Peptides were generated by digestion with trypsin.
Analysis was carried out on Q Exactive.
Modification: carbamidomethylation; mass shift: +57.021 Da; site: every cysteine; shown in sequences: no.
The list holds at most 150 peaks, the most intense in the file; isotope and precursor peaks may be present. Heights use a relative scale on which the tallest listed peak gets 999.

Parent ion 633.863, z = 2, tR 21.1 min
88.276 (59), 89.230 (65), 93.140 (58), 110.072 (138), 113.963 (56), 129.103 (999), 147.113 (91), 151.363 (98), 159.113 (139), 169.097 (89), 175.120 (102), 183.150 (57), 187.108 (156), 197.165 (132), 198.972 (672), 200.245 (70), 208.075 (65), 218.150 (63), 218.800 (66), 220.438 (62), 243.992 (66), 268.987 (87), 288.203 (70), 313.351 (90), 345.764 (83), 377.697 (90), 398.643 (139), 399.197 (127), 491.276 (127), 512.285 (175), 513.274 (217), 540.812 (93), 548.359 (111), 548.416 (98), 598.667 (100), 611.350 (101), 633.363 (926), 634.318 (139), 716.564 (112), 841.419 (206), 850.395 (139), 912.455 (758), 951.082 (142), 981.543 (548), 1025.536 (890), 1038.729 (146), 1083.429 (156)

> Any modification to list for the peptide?
Nope.

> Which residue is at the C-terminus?
Arginine (R).

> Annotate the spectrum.
H immonium 110.072; y1 175.120; y2 288.203; y6++ 377.697; y9++ 513.274; y7 841.419; y8 912.455; y9 1025.536

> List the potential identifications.
KIIASHEAEIR (secure)

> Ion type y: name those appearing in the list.
y1, y2, y6, y7, y8 and y9.

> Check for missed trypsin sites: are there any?
The enzyme failed to cut after K1, giving a count of 1.